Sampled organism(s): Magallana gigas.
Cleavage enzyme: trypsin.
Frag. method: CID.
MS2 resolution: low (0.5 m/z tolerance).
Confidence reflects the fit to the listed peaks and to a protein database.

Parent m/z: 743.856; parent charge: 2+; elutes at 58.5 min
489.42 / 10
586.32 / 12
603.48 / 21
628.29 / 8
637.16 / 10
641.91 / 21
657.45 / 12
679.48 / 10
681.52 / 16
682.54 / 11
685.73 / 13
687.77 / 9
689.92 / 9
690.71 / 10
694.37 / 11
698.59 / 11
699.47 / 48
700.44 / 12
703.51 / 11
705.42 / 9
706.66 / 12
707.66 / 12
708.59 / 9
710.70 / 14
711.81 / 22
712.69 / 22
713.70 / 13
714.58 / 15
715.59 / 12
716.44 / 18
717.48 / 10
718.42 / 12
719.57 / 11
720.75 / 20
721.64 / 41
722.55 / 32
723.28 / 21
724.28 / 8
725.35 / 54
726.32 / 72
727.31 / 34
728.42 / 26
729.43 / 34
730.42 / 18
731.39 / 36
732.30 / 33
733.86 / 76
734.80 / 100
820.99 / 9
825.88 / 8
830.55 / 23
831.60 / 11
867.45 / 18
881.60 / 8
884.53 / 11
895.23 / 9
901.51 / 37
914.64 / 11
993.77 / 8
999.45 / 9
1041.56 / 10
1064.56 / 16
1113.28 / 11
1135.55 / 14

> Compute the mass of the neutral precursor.
Taking the proton mass 1.00728 off the m/z and then multiplying by 2 gives 1485.697 Da.

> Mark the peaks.
489.42,y4
586.32,b5
603.48,y5
641.91,y11^2
716.44,y6
717.48,y6 13C
734.80,p-18^2
830.55,y7
831.60,y7 13C
867.45,b8-17
884.53,b8 or y8-17
901.51,y8
1064.56,y9
1135.55,y10

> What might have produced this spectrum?
FGFAM[+31.9898]ANLNDINK (prob. 90%)